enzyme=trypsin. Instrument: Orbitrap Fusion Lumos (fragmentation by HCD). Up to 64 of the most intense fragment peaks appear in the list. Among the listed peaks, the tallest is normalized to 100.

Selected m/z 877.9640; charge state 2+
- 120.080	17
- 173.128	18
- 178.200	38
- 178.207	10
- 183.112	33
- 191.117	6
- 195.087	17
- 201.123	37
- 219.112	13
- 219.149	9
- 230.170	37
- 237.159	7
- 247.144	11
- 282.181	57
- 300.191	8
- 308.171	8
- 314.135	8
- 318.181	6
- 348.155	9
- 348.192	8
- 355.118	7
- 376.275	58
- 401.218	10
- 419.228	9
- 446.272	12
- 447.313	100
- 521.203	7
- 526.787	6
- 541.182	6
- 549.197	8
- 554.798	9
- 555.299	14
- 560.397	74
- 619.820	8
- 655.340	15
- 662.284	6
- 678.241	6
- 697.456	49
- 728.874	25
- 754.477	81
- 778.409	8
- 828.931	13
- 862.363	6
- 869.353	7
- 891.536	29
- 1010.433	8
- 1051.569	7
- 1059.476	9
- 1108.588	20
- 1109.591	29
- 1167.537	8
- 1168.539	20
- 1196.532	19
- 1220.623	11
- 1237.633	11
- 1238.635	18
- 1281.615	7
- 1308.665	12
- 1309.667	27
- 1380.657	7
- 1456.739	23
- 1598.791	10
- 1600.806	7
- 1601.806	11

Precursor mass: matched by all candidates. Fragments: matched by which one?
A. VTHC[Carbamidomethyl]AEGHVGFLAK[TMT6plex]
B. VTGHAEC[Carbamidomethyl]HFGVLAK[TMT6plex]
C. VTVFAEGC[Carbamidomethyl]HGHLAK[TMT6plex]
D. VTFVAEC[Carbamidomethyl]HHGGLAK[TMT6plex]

VTVFAEGC[Carbamidomethyl]HGHLAK[TMT6plex], listed as C. The counts of b and y ions that match are 4 for A, 4 for B, 13 for C and 9 for D.

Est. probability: 99%
Marked peaks: 120.08 -> immonium F; 173.13 -> a2; 183.11 -> b2-H2O; 191.12 -> int. FA-CO; 195.09 -> int. HG; 201.12 -> b2; 219.11 -> int. FA; 219.15 -> int. VF-CO; 230.17 -> cleaved tag; 247.14 -> int. VF; 282.18 -> b3-H2O; 300.19 -> b3; 308.17 -> int. GHL; 318.18 -> int. VFA; 348.16 -> int. FAE; 348.19 -> int. TVF; 355.12 -> int. GC[Carbamidomethyl]H; 376.28 -> y1; 419.23 -> int. TVFA; 447.31 -> y2; 554.80 -> y8²⁺; 560.40 -> y3; 697.46 -> y4; 754.48 -> y5; 891.54 -> y6; 1051.57 -> y7; 1108.59 -> y8; 1237.63 -> y9; 1308.67 -> y10